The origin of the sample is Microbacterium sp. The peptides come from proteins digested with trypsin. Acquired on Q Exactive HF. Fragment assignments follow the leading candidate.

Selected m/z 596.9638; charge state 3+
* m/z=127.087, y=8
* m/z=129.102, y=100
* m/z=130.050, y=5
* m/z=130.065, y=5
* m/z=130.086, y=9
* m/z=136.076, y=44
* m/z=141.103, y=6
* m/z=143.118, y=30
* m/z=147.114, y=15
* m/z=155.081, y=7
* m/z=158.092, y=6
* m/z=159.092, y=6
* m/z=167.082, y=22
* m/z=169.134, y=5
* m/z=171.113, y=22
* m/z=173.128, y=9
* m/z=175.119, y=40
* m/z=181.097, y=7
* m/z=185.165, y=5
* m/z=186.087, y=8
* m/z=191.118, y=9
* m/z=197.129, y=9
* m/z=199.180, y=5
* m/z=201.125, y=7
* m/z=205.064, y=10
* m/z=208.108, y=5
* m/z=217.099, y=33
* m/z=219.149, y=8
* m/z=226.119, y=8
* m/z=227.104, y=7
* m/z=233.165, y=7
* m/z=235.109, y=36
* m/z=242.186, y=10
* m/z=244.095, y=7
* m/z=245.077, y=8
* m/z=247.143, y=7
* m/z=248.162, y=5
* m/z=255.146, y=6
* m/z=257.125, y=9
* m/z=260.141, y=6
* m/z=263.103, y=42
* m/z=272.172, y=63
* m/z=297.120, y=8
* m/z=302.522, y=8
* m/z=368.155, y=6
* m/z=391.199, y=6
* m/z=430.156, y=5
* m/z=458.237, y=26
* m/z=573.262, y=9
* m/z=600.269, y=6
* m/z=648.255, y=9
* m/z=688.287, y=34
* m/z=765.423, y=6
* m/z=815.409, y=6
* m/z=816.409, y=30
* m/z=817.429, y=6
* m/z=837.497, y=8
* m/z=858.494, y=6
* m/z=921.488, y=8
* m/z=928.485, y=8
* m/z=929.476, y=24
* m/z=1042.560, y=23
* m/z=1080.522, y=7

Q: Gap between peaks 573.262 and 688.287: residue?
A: The separation is 115.025, consistent with asparagine (N) with deamidation at residue mass 115.027.

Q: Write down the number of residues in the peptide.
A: 16 residues.

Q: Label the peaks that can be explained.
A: y1 +R = 175.12 | y2 +P = 272.17 | y4 +GE = 458.24 | y5 +D = 573.26 | y6 +N[+0.9840] = 688.29 | y8 +LK = 929.48 | y9 +I = 1042.56 | b2 +FD = 263.10 | b6 = 648.26 | y1-NH3 = 158.09 | y2-NH3 = 255.15 | a2 = 235.11 | int(NAA) = 257.13 | int(DENA) = 430.16

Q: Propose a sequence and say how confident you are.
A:
* FDENAAVILKN[+0.9840]DGEPR - very strong

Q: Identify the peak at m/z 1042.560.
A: You are looking at y9 at m/z 1042.560, which corresponds to the last 9 residues (ILKNDGEPR), charge 1+.

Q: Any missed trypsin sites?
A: 1: after K10.